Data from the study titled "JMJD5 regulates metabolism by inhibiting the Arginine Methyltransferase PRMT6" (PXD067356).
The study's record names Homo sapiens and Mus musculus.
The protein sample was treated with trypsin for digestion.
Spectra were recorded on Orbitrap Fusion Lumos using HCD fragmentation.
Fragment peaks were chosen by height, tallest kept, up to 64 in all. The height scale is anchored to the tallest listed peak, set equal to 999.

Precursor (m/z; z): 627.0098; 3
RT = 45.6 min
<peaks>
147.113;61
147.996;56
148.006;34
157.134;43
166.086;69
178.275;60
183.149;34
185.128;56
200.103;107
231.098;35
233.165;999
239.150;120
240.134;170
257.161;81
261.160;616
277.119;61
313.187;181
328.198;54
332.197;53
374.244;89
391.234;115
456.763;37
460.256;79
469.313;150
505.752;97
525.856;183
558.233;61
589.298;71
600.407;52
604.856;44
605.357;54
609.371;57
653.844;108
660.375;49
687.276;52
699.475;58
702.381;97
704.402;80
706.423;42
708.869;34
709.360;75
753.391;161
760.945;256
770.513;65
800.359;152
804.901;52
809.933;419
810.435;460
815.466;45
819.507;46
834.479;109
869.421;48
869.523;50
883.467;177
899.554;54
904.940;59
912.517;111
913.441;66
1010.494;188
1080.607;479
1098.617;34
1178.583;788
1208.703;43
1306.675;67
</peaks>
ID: IFLAQKPAPLLES[Phospho]PFK
Confidence: 99%
Not ruled out: none
Chemical formula: C88H140N19O24P
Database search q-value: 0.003
Source protein: AP-3 complex subunit beta-1 (AP3B1, O00203)
Position in protein: 597-612
Ions assigned: a2 233.165, y10 1178.583, b2 261.160, y10-H3PO4 1080.607, y14++ 13C 810.435, y14++ 809.933, y14-H3PO4++ 760.945, y8 1010.494, internal LAQ 313.187, y15++ 883.467, y13++ 753.391, y6 800.359, y3 391.234, y8-H3PO4 912.517, y15-H3PO4++ 834.479, y11++ 653.844, internal AQ 200.103, y8++ 505.752, y6-H3PO4 702.381, b3 374.244, internal QK 257.161, y13-H3PO4++ 704.402, y4-H3PO4 460.256, y12-NH3++ 709.360, y5-H3PO4 589.298, y11 1306.675, y7 913.441, y4 558.233, y1 147.113, internal LA 185.128, internal AQK 328.198, y11-H3PO4++ 13C 605.357, internal FLA 332.197, y5 687.276, b8 869.523, y7-H3PO4 815.466, y11-H3PO4++ 604.856, y11-H3PO4 1208.703, internal LA-CO 157.134, y8-H3PO4++ 456.763, y12-H2O++ 708.869